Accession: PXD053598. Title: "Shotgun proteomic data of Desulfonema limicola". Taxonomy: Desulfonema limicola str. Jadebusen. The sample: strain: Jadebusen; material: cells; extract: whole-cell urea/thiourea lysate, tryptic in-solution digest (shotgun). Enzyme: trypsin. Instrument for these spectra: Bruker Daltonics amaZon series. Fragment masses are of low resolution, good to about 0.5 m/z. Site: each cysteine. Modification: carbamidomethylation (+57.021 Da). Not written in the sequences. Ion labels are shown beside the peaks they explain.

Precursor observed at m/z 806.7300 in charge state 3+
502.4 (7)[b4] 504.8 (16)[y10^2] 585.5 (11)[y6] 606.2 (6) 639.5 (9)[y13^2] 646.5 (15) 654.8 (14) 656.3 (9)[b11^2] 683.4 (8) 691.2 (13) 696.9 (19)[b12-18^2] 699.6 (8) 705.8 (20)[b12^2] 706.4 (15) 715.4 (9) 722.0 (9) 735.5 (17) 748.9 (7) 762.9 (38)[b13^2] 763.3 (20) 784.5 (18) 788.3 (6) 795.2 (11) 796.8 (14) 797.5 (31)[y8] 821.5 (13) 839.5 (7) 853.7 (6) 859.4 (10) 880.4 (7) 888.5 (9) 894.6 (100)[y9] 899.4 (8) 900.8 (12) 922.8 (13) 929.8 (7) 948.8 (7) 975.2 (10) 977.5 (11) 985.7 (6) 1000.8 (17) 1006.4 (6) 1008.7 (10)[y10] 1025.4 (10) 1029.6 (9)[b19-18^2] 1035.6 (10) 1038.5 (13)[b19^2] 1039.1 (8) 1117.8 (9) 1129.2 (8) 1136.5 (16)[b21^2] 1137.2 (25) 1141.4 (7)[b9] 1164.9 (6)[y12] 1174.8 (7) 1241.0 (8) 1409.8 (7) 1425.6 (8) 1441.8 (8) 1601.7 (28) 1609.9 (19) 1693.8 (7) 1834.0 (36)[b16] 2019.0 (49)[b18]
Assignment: DRDDFDVDYIGVNPIVNAGPVK
Estimated confidence: 0.99
Mods: none | Theoretical neutral mass: 2417.1863 Da | Precursor mass error: -7.5 ppm | Intensity explained: 45% | Protein: Alginate export domain-containing protein (dnl_54760, A0A975GJJ1) | Protein positions: 169-190 | Organism: Desulfonema limicola | Order taken from the database: D1-D4, F5-Y9, I15-V16, N17-A18, P20-V21